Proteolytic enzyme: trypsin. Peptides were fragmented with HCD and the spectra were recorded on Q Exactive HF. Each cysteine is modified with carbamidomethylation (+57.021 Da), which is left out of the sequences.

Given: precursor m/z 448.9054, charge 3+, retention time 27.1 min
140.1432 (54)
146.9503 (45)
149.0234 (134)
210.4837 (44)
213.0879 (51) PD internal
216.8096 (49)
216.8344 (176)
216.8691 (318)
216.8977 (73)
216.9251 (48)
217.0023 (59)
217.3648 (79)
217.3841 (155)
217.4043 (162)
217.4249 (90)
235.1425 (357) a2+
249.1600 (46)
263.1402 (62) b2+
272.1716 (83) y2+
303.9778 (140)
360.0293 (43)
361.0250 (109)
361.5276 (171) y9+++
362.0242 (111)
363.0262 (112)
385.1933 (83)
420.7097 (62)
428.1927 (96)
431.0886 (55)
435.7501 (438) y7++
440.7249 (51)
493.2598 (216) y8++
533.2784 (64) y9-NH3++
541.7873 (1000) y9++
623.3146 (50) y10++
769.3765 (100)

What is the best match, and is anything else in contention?
VYPDVNTQRPR (confidence 99%)